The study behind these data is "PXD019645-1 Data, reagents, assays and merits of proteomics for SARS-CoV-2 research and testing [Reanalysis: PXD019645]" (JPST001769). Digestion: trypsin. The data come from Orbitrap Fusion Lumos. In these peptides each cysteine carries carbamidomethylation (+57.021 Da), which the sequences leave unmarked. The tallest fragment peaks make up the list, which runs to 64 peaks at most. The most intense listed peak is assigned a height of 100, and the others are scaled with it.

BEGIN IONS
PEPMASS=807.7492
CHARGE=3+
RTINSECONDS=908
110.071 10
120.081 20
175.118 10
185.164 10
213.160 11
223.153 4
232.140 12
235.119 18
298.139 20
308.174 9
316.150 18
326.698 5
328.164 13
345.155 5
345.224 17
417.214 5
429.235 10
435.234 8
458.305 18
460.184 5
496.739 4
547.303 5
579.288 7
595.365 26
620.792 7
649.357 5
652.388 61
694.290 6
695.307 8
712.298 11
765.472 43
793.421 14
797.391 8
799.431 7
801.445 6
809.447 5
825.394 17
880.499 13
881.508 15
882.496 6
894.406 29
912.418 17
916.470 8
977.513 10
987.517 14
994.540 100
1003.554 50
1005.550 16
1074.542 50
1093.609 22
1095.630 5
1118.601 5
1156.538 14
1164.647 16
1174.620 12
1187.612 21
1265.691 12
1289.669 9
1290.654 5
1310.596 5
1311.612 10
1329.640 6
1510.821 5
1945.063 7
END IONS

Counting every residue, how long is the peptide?
It contains 23 residues.

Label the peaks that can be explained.
mz,ion
175.118,y1 +R
232.140,y2 +G
345.224,y3 +L
458.305,y4 +L
595.365,y5 +H
652.388,y6 +G
326.698,y6 2+
765.472,y7 +L
880.499,y8 +D
994.540,y9 +N
1093.609,y10 +V
547.303,y10 2+
1164.647,y11 +A
1265.691,y12 +T
712.298,b7
825.394,b8 +I
912.418,b9 +S
1156.538,b11 +PF
977.513,y9-NH3
460.184,b5-H2O
694.290,b7-H2O
894.406,b9-H2O
797.391,a8
235.119,internal-PH
308.174,internal-LGH
417.214,internal-PFTA
435.234,internal-SPHI
110.071,imm H
120.081,imm F

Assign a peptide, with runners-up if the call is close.
EGGFSPHISPFTAVNDLGHLLGR
Probability: 99%
Next best: -
Likely also present: DSLLISADDAEVVLR, 2+, precursor 808.43. Ions: b3 316.150, b4 429.235, y7 801.445, y8 916.470, y10 1074.542